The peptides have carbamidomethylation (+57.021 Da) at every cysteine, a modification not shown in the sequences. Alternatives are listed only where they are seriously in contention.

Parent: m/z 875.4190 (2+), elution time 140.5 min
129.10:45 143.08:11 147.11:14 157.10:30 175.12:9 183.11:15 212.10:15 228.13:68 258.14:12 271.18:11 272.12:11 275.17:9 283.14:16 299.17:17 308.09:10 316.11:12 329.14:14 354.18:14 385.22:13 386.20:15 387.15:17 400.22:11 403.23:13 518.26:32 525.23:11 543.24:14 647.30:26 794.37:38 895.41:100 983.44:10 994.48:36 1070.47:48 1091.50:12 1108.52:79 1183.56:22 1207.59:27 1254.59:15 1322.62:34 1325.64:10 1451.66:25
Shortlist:
1) GVAAEDVNVTFEDQQK, probability 99%
Modified residues: none; Elemental formula: C74H116N20O29; Calculated monoisotopic mass: 1748.8217 Da; Precursor error: +1.0 ppm; Share of listed intensity explained: 79%; Bond coverage: 14 of 15; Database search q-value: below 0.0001; Source protein: Prefoldin subunit 4 (pfdn4, F1R0Z8); Species: Danio rerio; Measured neutral mass: 1748.823 Da; Stretches of unproven order: G1-V2
Marked peaks: [(895.41, "y7"), (1108.52, "y9"), (228.13, "b3"), (129.10, "a2"), (794.37, "y6"), (994.48, "y8"), (1322.62, "y11"), (518.26, "y4"), (157.10, "b2"), (1207.59, "y10"), (647.30, "y5"), (1451.66, "y12"), (387.15, "int AAED"), (299.17, "b4"), (386.20, "y3-NH3"), (329.14, "int DVN"), (147.11, "y1"), (543.24, "b6"), (403.23, "y3"), (385.22, "y3-H2O"), (1091.50, "y9-NH3"), (316.11, "int AED"), (258.14, "y2-NH3"), (143.08, "int AA"), (272.12, "int AAE"), (271.18, "a4"), (525.23, "b6-H2O"), (275.17, "y2")]
Probably mixed in: LTPNAAISSDSDIQYR [z=2] - y1 175.12, y8 983.44, y9 1070.47, y10 1183.56, y11 1254.59

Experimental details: Species sampled: Danio rerio. The sample: material: whole brain homogenate. Enzymatic digestion was performed using trypsin. Acquisition was done on Q Exactive.